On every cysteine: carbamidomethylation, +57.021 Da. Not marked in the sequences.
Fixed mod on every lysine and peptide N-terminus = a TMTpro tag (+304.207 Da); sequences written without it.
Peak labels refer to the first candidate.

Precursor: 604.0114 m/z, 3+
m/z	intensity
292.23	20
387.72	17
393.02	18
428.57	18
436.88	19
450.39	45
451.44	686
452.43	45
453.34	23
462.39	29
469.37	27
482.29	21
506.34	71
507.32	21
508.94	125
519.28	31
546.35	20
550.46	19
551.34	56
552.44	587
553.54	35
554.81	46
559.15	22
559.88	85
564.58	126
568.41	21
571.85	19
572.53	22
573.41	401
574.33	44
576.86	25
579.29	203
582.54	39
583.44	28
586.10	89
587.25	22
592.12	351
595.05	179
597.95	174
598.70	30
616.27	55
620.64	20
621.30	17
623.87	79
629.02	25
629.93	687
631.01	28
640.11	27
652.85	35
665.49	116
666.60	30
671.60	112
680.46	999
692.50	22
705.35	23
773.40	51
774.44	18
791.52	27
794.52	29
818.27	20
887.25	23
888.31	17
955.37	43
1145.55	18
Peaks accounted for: y1 +K (451.44); y2 +T (552.44); y3 +I (665.49); y4 +E (794.52); y5++ +E (462.39); y6++ +N (519.28); y9++ +PGL (652.85); b2 +SN (506.34); b5 +PGL (773.40); b7++ +NE (508.94); b8++ +E (573.41); b9++ +I (629.93); b10++ +T (680.46); b8-H2O++ (564.58); b10-H2O++ (671.60); parent-H2O+++ (597.95); y1 iso1 (452.43); b2 iso1 (507.32); y2 iso1 (553.54); y3 iso1 (666.60); b5 iso1 (774.44)
Peptide: SNPGLNEEITK (prob. 99%)
Formula: C66[13C]14H134N16[15N]4O26
Calculated monoisotopic mass: 1809.0129 Da
Mass error: -0.3 ppm
Intensity explained: 69%
Protein: DNA repair and recombination protein RAD54B (RAD54B, Q9Y620)
Residues: 26-36
Taxon: Homo sapiens
Observed mass: 1809.012 Da
Order not fixed by the main ion series: S1-N2, P3-L5

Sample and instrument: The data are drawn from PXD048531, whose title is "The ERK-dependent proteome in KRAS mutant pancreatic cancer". Origin (species): Homo sapiens. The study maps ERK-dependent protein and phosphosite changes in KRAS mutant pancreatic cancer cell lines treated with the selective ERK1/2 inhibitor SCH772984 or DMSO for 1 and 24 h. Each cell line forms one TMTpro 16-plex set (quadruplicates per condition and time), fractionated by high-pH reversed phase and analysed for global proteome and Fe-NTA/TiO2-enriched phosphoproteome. Urea lysis, reduction/alkylation, LysC/trypsin digestion, TMTpro 16-plex labelling, high-pH RP fractionation (24 proteome fractions; Fe-NTA then TiO2 phosphoenrichment), nanoLC C18 120 min on Orbitrap Fusion Lumos, SPS-MS3 for proteome, HCD MS2 for phosphoproteome. Sample conditions: material: cultured cells; health: pancreatic ductal adenocarcinoma (KRAS mutant); extract: total peptides (global proteome); multiplexed conditions: SCH772984 1 uM vs vehicle (DMSO), 1 h and 24 h; fraction: 15. The digest was prepared with trypsin. Tandem mass spectra were obtained on Orbitrap Fusion Lumos by means of CID fragmentation. Fragment m/z values are accurate only to about 0.5.